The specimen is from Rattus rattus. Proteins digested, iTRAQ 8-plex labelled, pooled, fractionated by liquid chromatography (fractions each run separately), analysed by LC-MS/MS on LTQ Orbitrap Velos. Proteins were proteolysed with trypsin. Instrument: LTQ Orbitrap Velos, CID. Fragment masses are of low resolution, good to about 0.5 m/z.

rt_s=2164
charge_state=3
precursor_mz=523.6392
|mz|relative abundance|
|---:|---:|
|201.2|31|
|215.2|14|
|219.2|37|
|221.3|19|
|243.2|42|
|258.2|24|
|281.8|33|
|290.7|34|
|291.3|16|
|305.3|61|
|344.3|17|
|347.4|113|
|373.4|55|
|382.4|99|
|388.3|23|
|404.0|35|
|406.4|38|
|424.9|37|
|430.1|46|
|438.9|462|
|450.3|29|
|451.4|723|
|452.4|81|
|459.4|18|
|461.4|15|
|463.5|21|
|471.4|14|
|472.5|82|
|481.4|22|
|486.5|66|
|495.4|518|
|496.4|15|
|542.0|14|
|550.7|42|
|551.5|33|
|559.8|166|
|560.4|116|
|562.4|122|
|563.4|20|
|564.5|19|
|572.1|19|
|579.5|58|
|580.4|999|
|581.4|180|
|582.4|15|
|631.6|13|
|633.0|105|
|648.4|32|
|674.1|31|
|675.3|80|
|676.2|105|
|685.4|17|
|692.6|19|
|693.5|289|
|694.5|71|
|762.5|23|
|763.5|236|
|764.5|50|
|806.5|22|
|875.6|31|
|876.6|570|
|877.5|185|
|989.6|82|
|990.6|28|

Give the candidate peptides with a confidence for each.
- [+304.2054]-TNQDLLEK[+304.2054] (prob. 99%)

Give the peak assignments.
y1 +K[+304.2054] (451.4), y2 +E (580.4), y2++ (290.7), y3 +L (693.5), y3++ (347.4), y4 +L (806.5), y4++ (404.0), b1 +[+304.2054]-T (406.4), b3 +NQ (648.4), b4 +D (763.5), b4++ (382.4), b5 +L (876.6), b5++ (438.9), b6 +L (989.6), b6++ (495.4), b7++ +E (559.8), y2-H2O (562.4), y1 isotope (452.4), y2-H2O isotope (563.4), y2 isotope (581.4), y3 isotope (694.5), b4 isotope (764.5), b5 isotope (877.5), b6 isotope (990.6)

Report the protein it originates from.
Janus kinase and microtubule-interacting protein 1 (Jakmip1, Q3SWS9, Rattus norvegicus), residues 562 to 569.

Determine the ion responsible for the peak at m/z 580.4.
m/z 580.4 corresponds to y2, i.e. the last 2 residues (EK), charge 1+.

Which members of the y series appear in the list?
y1, y2, y3 and y4.

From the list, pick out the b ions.
b1, b3, b4, b5, b6 and b7.